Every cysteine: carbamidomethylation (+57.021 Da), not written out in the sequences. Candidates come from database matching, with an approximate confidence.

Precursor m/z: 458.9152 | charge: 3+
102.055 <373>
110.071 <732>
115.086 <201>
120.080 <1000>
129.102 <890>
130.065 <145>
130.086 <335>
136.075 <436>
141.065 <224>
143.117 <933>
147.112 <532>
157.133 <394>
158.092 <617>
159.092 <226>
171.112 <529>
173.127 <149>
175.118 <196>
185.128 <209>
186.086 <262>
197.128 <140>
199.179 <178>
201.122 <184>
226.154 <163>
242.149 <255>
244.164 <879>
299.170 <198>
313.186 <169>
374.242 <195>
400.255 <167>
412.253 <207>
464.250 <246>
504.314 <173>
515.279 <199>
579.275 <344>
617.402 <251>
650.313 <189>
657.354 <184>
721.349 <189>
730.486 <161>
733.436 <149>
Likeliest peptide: GLVAAIEAADAM(ox)VK
Match confidence: confident, 99%
PTMs: oxidation on M12
Calculated mass: 1373.7225 Da
Mass error: +1.0 ppm
Matched intensity: 42%
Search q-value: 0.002
Precursor neutral mass: 1373.724 Da
Residues the ladder does not order: G1-L2, V3-A5, I6-E7, A11-V13
Fragment assignments: 102.055 imm(E) | 129.102 y1-H2O | 130.086 y1-NH3 | 143.117 a2 | 147.112 y1 | 171.112 b2 | 242.149 int. VAA | 400.255 y4-CH4SO | 412.253 b5 | 464.250 y4 | 515.279 y5-CH4SO | 579.275 y5 | 650.313 y6 | 657.354 y7-CH4SO | 721.349 y7

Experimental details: Enzyme used for proteolysis: trypsin. Precursors were fragmented using HCD; instrument: Q Exactive Plus.